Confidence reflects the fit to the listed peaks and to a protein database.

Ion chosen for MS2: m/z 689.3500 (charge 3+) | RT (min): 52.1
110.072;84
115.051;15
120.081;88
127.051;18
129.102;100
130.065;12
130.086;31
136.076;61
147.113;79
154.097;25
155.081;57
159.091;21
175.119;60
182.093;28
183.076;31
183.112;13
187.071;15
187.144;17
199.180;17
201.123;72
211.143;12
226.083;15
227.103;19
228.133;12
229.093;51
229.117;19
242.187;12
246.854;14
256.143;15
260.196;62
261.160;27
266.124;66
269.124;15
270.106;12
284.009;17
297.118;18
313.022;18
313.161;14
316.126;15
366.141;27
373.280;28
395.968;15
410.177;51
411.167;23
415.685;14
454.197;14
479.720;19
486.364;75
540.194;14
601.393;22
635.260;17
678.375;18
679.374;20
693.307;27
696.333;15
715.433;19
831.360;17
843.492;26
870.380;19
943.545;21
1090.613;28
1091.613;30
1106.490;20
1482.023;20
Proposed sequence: QAGGNPWHQFVENN[Deamidated]LILK [95%]
Calculated monoisotopic mass: 2065.0381 Da; Backbone bonds with an ion: 9 of 17; From protein: 3-phosphoinositide-dependent protein kinase 1 (PDPK1, O15530); Protein positions: 442-459; Measured neutral mass: 2065.028 Da; Stretches of unproven order: Q1-W7, H8-Q9, V11-E12
Peak identities: {"147.11": "y1", "260.20": "y2", "373.28": "y3", "187.14": "y3++", "486.36": "y4", "601.39": "y5", "715.43": "y6", "943.55": "y8", "1090.61": "y9", "678.38": "y11++", "129.10": "y1-H2O", "130.09": "y1-NH3", "242.19": "y2-H2O", "182.09": "b2-H2O", "183.08": "b2-NH3", "297.12": "b4-NH3", "410.18": "b5-H2O", "693.31": "b7-H2O", "831.36": "b8-NH3", "415.69": "b8-H2O++", "479.72": "b9-H2O++", "115.05": "int(GG)", "201.12": "int(VE-CO)", "229.09": "int(GGN)", "229.12": "int(VE)", "266.12": "int(HQ)", "269.12": "int(GNP)", "110.07": "immonium H", "120.08": "immonium F", "159.09": "immonium W", "1091.61": "y9 isotope"}

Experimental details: Origin (species): Homo sapiens. Proteolysis was carried out with trypsin. How were the ions fragmented? By HCD.